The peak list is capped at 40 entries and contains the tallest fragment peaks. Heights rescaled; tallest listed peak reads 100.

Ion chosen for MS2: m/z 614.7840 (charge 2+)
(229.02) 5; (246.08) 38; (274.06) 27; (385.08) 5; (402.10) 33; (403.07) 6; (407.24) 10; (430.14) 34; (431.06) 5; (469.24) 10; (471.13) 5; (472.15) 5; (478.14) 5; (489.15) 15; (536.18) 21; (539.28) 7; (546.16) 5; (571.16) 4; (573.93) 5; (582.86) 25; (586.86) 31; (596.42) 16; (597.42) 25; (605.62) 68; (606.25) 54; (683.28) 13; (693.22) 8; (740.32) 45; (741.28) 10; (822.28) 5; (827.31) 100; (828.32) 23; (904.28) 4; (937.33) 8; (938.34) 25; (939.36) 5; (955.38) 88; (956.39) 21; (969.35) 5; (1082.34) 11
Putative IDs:
1) C[+57.0215]LQSGFEM[+15.9949]LK - 0.90
Modifications: carbamidomethylation on C1 and oxidation on M8
Calculated mass: 1227.5628 Da
Error: -7.6 ppm
Cleavages seen: 8 of 9
Observed mass: 1227.553 Da
Residues whose order the peaks leave open: C1-L2
Fragment annotation:
mz,ion
246.08,a2
274.06,b2
385.08,b3-NH3
402.10,b3
403.07,b3 isotope
407.24,y3
469.24,y8-H2O^2
471.13,b4-H2O
472.15,b4-NH3
478.14,y8^2
489.15,b4
536.18,y4
546.16,b5
605.62,parent-H2O^2
683.28,y5
693.22,b6
740.32,y6
741.28,y6 isotope
822.28,b7
827.31,y7
828.32,y7 isotope
937.33,y8-H2O
938.34,y8-NH3
939.36,y8-NH3 isotope
955.38,y8
956.39,y8 isotope
969.35,b8
1082.34,b9

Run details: Fragmentation was carried out by CID, with Orbitrap Fusion ETD as the instrument. Expect fragment mass errors of up to 0.5 m/z. Material: synthetic peptides.